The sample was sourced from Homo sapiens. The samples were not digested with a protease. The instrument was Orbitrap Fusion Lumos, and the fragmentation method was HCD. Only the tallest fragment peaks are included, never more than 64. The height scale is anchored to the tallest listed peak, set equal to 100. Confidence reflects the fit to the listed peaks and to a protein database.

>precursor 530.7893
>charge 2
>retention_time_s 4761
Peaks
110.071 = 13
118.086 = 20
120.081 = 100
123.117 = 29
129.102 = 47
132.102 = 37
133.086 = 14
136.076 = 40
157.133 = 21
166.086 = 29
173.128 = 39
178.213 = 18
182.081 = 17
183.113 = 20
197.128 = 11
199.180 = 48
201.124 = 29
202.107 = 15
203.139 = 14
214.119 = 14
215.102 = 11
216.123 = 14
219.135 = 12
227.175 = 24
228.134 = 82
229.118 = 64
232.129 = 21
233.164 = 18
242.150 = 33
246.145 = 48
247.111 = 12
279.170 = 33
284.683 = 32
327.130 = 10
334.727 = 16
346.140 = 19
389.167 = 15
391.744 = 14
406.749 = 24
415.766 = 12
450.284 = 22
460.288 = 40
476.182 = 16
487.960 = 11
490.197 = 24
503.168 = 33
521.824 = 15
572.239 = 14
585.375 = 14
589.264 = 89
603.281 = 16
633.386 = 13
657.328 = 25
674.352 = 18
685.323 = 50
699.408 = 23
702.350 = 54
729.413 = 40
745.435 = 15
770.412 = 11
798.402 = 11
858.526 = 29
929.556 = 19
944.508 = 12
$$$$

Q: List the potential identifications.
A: VM(+15.99)DNLLIQV
ID confidence: 99%

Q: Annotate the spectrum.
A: [(118.086, "y1"), (183.113, "b2-CH4SO"), (228.134, "y2-H2O"), (229.118, "y2-NH3"), (246.145, "y2"), (247.111, "b2"), (476.182, "b4"), (490.197, "int(M(+15.99)DNL)"), (572.239, "b5-NH3"), (589.264, "b5"), (674.352, "a6"), (685.323, "b6-NH3"), (702.350, "b6"), (798.402, "b7-NH3")]

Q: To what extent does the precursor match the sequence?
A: Calculation gives m/z 530.7890, hence an error of +0.6 ppm.